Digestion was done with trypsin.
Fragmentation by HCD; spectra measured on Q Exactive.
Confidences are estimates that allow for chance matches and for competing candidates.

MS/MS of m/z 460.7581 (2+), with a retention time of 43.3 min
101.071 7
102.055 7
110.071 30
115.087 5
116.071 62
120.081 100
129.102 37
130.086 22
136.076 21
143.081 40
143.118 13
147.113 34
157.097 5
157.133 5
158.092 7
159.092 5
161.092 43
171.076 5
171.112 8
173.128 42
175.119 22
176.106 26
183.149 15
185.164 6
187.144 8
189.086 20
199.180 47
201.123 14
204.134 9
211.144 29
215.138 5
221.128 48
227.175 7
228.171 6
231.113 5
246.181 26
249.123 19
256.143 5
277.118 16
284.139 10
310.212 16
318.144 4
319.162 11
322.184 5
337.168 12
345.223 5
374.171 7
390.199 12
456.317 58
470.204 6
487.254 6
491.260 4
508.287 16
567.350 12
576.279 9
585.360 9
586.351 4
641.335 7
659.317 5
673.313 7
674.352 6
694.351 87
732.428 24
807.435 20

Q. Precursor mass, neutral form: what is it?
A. 919.502 Da. Working: subtract the proton mass 1.00728 from the m/z, then multiply by 2.

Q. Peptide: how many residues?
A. Peptide length = 8 residues.

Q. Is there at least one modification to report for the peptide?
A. No, none to report.

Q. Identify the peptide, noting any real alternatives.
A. STFEPLVK
Match probability: 0.99

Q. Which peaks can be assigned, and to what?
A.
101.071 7 unassigned
102.055 7 Imm-E
110.071 30 unassigned
115.087 5 unassigned
116.071 62 unassigned
120.081 100 Imm-F
129.102 37 y1-H2O
130.086 22 y1-NH3
136.076 21 unassigned
143.081 40 unassigned
143.118 13 unassigned
147.113 34 y1
157.097 5 unassigned
157.133 5 unassigned
158.092 7 unassigned
159.092 5 unassigned
161.092 43 a2
171.076 5 b2-H2O
171.112 8 unassigned
173.128 42 unassigned
175.119 22 unassigned
176.106 26 unassigned
183.149 15 unassigned
185.164 6 unassigned
187.144 8 unassigned
189.086 20 b2
199.180 47 unassigned
201.123 14 unassigned
204.134 9 unassigned
211.144 29 unassigned
215.138 5 unassigned
221.128 48 unassigned
227.175 7 unassigned
228.171 6 y2-H2O
231.113 5 unassigned
246.181 26 y2
249.123 19 unassigned
256.143 5 unassigned
277.118 16 unassigned
284.139 10 unassigned
310.212 16 int PLV
318.144 4 b3-H2O
319.162 11 unassigned
322.184 5 unassigned
337.168 12 unassigned
345.223 5 unassigned
374.171 7 int FEP
390.199 12 unassigned
456.317 58 y4
470.204 6 unassigned
487.254 6 int FEPL
491.260 4 unassigned
508.287 16 unassigned
567.350 12 y5-H2O
576.279 9 unassigned
585.360 9 y5
586.351 4 unassigned
641.335 7 unassigned
659.317 5 unassigned
673.313 7 unassigned
674.352 6 unassigned
694.351 87 unassigned
732.428 24 y6
807.435 20 unassigned

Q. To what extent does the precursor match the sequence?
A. The calculated m/z is 460.7580, so the error is +0.2 ppm.

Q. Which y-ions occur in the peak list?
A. y1, y2, y4, y5 and y6.

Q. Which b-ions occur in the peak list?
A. b2.

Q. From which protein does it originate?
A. Heat shock protein 83 (Gp93, Q9VAY2), residues 610 to 617.